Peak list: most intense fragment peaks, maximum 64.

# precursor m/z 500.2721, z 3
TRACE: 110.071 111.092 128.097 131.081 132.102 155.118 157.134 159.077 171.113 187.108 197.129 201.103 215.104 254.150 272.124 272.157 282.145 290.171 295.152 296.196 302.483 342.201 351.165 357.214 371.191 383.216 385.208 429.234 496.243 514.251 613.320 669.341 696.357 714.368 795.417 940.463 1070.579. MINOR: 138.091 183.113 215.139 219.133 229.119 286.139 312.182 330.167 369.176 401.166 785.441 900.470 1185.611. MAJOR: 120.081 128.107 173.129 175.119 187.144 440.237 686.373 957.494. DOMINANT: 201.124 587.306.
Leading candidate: VTLDLGDVVFGAHR (very strong)
Molecular formula: C67H107N19O20
Theoretical neutral mass: 1497.7940 Da
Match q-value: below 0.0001
From protein: Molecular chaperone DnaJ (dnaJ, A0ACD4BAN5)
Protein positions: 115-128
Neutral mass: 1497.794 Da
Stretches of unproven order: V1-T2
Marked peaks: 587.306 (y5); 201.124 (b2); 173.129 (a2); 440.237 (y4); 686.373 (y6); 120.081 (imm F); 957.494 (y9); 187.144 (internal TL-CO); 175.119 (y1); 229.119 (internal LD); 330.167 (internal TLD); 183.113 (b2-H2O); 785.441 (y7); 286.139 (internal DLG); 401.166 (internal DLGD); 215.139 (internal TL); 312.182 (y2); 900.470 (y8); 1185.611 (y11); 272.124 (internal GDV); 383.216 (y3); 1070.579 (y10); 296.196 (b3-H2O); 429.234 (b4); 714.368 (b7); 696.357 (b7-H2O); 110.071 (imm H); 385.208 (internal LGDV); 371.191 (internal GDVV); 197.129 (internal TL-H2O); 295.152 (y2-NH3); 171.113 (internal LG); 187.108 (internal DV-CO); 215.104 (internal DV); 940.463 (y9-NH3); 669.341 (y6-NH3); 342.201 (internal LDL)

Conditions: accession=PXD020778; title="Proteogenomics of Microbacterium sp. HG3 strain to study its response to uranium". This one is from Microbacterium sp. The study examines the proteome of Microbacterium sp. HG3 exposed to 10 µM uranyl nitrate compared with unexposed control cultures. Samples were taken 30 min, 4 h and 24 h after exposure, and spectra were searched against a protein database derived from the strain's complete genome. Sample conditions: strain: HG3. The digestion used trypsin. The instrument in this experiment was Q Exactive HF.